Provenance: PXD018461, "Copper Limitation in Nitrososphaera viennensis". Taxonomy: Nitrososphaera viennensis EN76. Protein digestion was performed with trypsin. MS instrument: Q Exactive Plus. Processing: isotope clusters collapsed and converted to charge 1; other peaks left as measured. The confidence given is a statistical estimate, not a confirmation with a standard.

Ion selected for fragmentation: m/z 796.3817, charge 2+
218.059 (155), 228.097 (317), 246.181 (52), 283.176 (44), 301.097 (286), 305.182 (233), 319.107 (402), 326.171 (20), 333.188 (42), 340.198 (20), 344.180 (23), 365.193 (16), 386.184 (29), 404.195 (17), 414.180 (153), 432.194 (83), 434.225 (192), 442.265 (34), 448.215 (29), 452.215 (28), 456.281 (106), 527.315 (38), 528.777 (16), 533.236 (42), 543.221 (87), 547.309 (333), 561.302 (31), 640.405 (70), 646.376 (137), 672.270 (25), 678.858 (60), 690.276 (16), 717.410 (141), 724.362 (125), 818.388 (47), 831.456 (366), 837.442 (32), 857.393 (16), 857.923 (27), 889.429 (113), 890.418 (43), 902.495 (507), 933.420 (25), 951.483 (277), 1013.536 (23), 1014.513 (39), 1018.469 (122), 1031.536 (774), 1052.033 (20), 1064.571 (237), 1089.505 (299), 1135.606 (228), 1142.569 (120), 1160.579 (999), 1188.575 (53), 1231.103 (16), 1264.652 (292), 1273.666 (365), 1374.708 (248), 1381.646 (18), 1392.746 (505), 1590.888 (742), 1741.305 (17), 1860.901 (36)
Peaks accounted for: 305.18 y3 +GTK, 434.23 y4 +E, 547.31 y5 +L, 646.38 y6 +V, 717.41 y7 +A, 831.46 y8 +N, 902.50 y9 +A, 1031.54 y10 +E, 1160.58 y11 +E, 1273.67 y12 +L, 1374.71 y13 +T, 218.06 b2 +GC[+57.0215], 319.11 b3 +T, 432.19 b4 +L, 690.28 b6 +EE, 1014.51 y10-17, 1142.57 y11-18, 678.86 y13-18^2+, 301.10 b3-18, 414.18 b4-18, 543.22 b5-18, 672.27 b6-18, 404.20 a4, 326.17 internal TLE-18, 344.18 internal TLE
Assignment: GC[+57.0215]TLEEANAVLEGTK (prob. 0.99)
PTMs: carbamidomethylation on C2
Precursor error: -4.5 ppm
Explained intensity: 58%
Backbone bonds with an ion: 11 of 14
Source protein: Multifunctional fusion protein (rpoA, A0A060HJ87)
Neutral mass: 1590.749 Da
Residues the ladder does not order: G1-C2, G13-K15